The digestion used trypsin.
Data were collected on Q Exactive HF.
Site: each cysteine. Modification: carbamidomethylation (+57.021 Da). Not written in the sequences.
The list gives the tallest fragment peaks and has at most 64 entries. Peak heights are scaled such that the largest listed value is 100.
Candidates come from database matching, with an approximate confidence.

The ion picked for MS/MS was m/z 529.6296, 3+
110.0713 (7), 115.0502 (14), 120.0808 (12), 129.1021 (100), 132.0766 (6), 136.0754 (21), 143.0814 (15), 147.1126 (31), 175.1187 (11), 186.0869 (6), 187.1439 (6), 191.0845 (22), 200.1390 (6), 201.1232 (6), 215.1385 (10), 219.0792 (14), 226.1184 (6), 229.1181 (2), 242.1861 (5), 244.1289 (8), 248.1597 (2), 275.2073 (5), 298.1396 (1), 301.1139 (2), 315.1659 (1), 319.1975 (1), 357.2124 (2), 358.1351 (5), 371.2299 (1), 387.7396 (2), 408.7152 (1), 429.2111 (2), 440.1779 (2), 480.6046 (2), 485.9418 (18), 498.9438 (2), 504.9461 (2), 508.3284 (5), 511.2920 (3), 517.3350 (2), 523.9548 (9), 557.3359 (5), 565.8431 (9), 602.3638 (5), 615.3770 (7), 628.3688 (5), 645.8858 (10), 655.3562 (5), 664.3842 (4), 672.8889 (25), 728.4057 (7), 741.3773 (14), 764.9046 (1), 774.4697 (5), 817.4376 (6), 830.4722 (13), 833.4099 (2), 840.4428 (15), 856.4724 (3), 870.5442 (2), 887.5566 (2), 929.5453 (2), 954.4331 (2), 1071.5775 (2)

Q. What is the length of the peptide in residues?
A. 14 residues long.

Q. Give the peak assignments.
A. 147.1126 y1 +K; 275.2073 y2 +K; 517.3350 y4 +EL; 774.4697 y6 +KE; 387.7396 y6(2+); 887.5566 y7 +L; 508.3284 y8(2+) +K; 565.8431 y9(2+) +D; 615.3770 y10(2+) +V; 672.8889 y11(2+) +D; 115.0502 b2 +GG; 358.1351 b4 +QD; 129.1021 y1-H2O; 628.3688 y5-H2O; 728.4057 y12-NH3(2+); 440.1779 b5-NH3; 523.9548 p-NH3(3+); 301.1139 GQD internal; 357.2124 DKL internal; 371.2299 LKE internal

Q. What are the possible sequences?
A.
1. GGQDVDKLKEELKK (very high)

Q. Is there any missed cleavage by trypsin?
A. The peptide has 3, after K7, K9 and K13.